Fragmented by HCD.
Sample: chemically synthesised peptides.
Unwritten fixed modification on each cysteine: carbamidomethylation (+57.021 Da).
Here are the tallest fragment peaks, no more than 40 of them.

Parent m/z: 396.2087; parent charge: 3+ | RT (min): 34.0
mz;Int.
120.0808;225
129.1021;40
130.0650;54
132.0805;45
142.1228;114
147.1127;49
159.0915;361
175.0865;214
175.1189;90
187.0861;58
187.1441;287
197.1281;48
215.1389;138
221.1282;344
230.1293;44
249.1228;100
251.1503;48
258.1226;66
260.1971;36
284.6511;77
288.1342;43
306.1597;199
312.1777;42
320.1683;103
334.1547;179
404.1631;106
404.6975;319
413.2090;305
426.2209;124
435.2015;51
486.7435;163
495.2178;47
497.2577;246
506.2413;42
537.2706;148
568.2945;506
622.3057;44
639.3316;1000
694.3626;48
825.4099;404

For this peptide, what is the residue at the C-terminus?
Residue: arginine (R).

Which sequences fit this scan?
ITFWAAANHR - 0.99

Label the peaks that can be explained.
175.1189 y1
312.1777 y2
426.2209 y3
497.2577 y4
568.2945 y5
284.6511 y5²⁺
639.3316 y6
320.1683 y6²⁺
825.4099 y7
413.2090 y7²⁺
486.7435 y8²⁺
537.2706 y9²⁺
215.1389 b2
622.3057 y6-NH3
404.6975 y7-NH3²⁺
197.1281 b2-H2O
187.1441 a2
221.1282 internal TF-CO
230.1293 internal WA-CO
249.1228 internal TF
258.1226 internal WA
306.1597 internal FW-CO
334.1547 internal FW
435.2015 internal TFW
506.2413 internal TFWA
120.0808 Imm-F
159.0915 Imm-W

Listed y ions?
y1, y2, y3, y4, y5, y6, y7, y8 and y9.

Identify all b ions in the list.
b2.